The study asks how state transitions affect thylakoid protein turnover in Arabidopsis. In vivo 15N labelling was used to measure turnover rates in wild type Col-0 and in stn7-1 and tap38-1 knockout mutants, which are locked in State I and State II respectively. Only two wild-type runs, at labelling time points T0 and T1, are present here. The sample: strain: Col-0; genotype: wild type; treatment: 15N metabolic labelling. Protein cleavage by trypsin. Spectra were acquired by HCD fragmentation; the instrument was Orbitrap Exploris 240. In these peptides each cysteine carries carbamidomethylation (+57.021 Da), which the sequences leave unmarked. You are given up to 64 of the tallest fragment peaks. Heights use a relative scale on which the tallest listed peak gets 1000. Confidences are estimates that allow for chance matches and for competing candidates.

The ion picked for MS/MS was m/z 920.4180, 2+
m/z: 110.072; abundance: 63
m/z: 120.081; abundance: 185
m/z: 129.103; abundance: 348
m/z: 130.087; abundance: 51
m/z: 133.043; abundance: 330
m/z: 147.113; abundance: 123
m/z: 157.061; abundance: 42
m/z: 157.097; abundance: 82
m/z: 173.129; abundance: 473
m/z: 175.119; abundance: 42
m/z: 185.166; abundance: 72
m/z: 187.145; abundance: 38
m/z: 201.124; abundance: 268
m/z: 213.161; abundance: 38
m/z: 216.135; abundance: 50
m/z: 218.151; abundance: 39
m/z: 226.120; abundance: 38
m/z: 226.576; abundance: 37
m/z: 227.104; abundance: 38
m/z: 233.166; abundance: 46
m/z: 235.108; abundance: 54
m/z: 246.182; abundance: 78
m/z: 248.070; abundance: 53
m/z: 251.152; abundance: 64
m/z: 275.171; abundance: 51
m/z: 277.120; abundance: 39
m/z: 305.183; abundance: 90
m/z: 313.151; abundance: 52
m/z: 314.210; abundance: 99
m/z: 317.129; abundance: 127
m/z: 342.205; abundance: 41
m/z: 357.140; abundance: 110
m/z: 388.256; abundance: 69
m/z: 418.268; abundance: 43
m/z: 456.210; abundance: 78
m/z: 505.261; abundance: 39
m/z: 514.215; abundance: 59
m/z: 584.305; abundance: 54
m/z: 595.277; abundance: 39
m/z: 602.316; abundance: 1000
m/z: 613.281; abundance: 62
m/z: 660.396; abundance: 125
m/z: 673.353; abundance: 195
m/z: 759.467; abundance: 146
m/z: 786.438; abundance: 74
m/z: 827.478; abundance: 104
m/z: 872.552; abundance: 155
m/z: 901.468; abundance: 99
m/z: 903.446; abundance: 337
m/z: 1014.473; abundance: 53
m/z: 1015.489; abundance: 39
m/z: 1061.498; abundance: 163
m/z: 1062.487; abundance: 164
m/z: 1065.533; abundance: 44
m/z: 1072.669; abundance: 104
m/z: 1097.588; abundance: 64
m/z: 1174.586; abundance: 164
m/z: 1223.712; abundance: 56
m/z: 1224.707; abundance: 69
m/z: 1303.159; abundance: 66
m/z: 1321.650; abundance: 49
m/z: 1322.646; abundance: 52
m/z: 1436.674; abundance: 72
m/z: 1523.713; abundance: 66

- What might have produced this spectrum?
  * GVCSN[Deamidated]FLCDLAPGSDVK (confidence 98%)

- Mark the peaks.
  120.081 = imm(F) | 129.103 = a2 | 130.087 = y1-NH3 | 133.043 = imm(C(cam)) | 147.113 = y1 | 157.097 = b2 | 226.120 = int. APG | 246.182 = y2 | 248.070 = int. CS | 313.151 = int. APGS | 317.129 = b3 | 357.140 = int. PGSD | 456.210 = int. PGSDV | 505.261 = y5 | 584.305 = y6-H2O | 602.316 = y6 | 673.353 = y7 | 786.438 = y8 | 901.468 = y9 | 1061.498 = y10 | 1174.586 = y11 | 1321.650 = y12 | 1322.646 = y12 M+1 | 1436.674 = y13 | 1523.713 = y14